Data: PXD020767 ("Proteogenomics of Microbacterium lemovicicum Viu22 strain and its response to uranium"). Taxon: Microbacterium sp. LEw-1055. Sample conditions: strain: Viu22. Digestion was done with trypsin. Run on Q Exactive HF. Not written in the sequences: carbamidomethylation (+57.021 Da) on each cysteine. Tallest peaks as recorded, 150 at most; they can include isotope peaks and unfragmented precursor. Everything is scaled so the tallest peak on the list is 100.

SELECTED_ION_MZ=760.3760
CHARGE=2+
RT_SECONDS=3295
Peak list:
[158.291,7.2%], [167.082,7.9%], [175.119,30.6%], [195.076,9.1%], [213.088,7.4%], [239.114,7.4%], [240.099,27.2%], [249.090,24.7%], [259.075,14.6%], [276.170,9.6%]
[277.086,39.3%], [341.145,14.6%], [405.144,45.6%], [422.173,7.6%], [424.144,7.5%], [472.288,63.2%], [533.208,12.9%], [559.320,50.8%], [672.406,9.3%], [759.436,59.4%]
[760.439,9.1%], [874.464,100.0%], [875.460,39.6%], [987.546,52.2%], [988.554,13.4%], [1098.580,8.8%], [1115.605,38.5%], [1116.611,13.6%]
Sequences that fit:
1. M(ox)EQQIDSLSPVTR - 99%
Mods: oxidation on M1
Formula: C62H106N18O24S
Monoisotopic mass: 1518.7348 Da
Error: +1.7 ppm
Cleavages seen: 9 of 12
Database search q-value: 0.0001
Stretches of unproven order: M1-E2, D6-S7, P10-V11
Marked peaks:
| m/z | ion |
|---|---|
| 175.119 | y1 |
| 213.088 | b2-CH4SO |
| 249.090 | a2 |
| 259.075 | b2-H2O |
| 276.170 | y2 |
| 277.086 | b2 |
| 341.145 | b3-CH4SO |
| 405.144 | b3 |
| 472.288 | y4 |
| 533.208 | b4 |
| 559.320 | y5 |
| 672.406 | y6 |
| 874.464 | y8 |
| 875.460 | y8 13C |
| 987.546 | y9 |
| 988.554 | y9 13C |
| 1098.580 | y10-NH3 |
| 1115.605 | y10 |
| 1116.611 | y10 13C |